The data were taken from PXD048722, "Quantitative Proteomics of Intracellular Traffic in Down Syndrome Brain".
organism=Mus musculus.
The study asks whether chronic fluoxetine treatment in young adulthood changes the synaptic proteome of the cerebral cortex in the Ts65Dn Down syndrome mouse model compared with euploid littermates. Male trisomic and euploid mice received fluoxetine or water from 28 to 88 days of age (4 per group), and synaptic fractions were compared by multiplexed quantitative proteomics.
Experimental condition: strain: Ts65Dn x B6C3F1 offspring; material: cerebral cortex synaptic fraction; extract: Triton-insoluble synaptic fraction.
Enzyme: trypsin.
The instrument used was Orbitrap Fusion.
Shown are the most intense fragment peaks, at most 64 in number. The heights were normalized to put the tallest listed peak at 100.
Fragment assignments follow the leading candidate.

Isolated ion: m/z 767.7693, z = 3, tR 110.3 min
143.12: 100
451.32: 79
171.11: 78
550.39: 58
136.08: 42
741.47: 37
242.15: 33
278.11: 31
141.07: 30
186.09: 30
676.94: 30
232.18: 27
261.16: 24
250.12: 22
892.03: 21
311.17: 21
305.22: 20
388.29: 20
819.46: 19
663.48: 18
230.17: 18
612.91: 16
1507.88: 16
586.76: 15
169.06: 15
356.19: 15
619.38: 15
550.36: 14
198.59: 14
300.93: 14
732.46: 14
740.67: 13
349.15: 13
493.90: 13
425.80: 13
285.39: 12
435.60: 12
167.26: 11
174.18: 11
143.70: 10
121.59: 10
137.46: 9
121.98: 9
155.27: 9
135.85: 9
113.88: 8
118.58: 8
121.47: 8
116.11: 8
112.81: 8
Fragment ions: 451.32 (y1 +K[TMTpro]), 550.39 (y2 +V), 663.48 (y3 +L), 612.91 (y5^2 +EK[TMTpro]), 676.94 (y7^2 +AG), 741.47 (y8^2 +E), 892.03 (y11^2 +DSV), 171.11 (b2 +AV), 242.15 (b3 +A), 356.19 (b4 +N), 732.46 (y8-H2O^2), 143.12 (a2), 186.09 (internal AN), 250.12 (internal NY-CO), 278.11 (internal NY), 349.15 (internal ANY), 619.38 (internal GEK[TMTpro]), 136.08 (imm Y), 305.22 (cleaved tag)
Best match: AVANYDSVEAGEK[TMTpro]LVK[TMTpro], probability 99%
Modified residues: a TMTpro tag on K13 and a TMTpro tag on K16 | Elemental formula: C90[13C]14H171N21[15N]4O32 | Mass error: -0.5 ppm | Bond coverage: 10 of 15 | Protein: Peroxisomal multifunctional enzyme type 2 (Hsd17b4, P51660) | Taxon: Mus musculus | Neutral mass: 2300.286 Da | Order not fixed by the main ion series: A1-V2, D6-V8, A10-G11, E12-K13